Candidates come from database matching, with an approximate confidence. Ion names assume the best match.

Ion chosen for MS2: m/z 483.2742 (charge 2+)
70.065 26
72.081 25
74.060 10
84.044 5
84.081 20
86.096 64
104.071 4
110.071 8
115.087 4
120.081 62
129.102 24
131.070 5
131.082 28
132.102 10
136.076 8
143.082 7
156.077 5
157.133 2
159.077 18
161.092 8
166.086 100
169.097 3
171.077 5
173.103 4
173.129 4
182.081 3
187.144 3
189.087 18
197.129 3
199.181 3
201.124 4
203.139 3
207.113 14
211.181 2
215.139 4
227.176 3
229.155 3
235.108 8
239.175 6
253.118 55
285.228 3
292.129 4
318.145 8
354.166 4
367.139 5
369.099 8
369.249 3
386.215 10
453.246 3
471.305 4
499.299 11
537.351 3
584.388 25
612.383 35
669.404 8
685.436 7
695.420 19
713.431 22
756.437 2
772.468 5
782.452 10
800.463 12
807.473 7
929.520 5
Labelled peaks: 166.086 y1, 253.118 y2, 354.166 y3, 807.473 y7, 159.077 b2, 386.215 b4, 499.299 b5, 612.383 b6, 713.431 b7, 800.463 b8, 235.108 y2-H2O, 695.420 b7-H2O, 782.452 b8-H2O, 131.082 a2, 471.305 a5, 584.388 a6, 685.436 a7, 772.468 a8, 115.087 internal-AA-CO, 143.082 internal-AA, 161.092 internal-TS-CO, 171.077 internal-TS-H2O, 187.144 internal-LT-CO, 189.087 internal-TS, 197.129 internal-LT-H2O, 199.181 internal-LL-CO, 215.139 internal-LT, 227.176 internal-LL, 74.060 imm T, 86.096 imm L/I, 120.081 imm F
Rank 1: SAARLLTSF
Confidence in the match: firm
Calculated mass: 964.5342 Da | Mass error: -0.3 ppm | Bonds covered: 6 of 8 | Stretches of unproven order: S1-A2, A3-R4

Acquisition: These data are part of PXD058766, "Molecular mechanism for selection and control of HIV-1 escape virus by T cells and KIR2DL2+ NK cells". Species listed for the study: Homo sapiens and Human immunodeficiency virus 1. Note that the peptides were measured with no protease digestion. The mass spectrometer was Q Exactive HF.